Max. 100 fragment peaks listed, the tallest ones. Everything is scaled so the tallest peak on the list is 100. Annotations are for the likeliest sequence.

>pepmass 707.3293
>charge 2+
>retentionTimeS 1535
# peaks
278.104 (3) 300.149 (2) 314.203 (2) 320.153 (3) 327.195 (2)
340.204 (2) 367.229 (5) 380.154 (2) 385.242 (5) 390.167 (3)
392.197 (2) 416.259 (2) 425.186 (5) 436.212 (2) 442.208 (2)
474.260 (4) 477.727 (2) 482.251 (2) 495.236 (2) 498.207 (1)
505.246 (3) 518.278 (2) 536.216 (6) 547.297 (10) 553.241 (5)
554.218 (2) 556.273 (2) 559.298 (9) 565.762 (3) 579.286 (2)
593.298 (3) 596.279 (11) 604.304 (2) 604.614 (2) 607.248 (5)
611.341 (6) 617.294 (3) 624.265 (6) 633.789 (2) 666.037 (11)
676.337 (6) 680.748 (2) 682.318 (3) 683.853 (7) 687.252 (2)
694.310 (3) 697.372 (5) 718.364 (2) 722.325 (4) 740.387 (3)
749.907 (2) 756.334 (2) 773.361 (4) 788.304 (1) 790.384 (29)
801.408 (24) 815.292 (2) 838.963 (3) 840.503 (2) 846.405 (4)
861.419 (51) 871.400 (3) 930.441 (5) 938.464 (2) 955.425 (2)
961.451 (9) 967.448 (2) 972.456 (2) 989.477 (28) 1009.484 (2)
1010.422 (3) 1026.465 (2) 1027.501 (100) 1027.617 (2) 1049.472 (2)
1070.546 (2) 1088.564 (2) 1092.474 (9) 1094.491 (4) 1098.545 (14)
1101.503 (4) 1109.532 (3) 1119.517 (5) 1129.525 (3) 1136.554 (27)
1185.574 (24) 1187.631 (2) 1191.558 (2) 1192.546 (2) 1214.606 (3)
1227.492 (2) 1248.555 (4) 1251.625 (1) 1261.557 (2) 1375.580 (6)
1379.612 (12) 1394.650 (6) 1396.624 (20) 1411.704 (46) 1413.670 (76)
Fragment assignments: 416.26 = y3 +QLR, 547.30 = y4 +M, 676.34 = y5 +E, 790.38 = y6 +N, 861.42 = y7 +A, 989.48 = y8 +Q, 495.24 = y8^2, 1136.55 = y9 +F, 425.19 = b3 +YNF, 553.24 = b4 +Q, 624.27 = b5 +A, 773.36 = y6-17, 972.46 = y8-17, 1119.52 = y9-17, 617.29 = y10-17^2, 536.22 = b4-17, 607.25 = b5-17, 596.28 = a5
Possible sequences:
1. YNFQANEMQLR (prob. 99%)
PTMs: none | Molecular formula: C61H92N18O19S | Theoretical neutral mass: 1412.6507 Da | Error: -4.7 ppm | Cleavages seen: 7 of 10 | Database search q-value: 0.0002 | Taxon: Periconia digitata | Neutral mass: 1412.644 Da

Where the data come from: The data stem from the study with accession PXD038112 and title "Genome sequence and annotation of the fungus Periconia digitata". Organism: Periconia digitata. Conditions of this sample: strain: Y3 (CNCM I-4278); material: mycelium. Digestion of the proteins employed trypsin. Spectra were acquired on timsTOF Pro.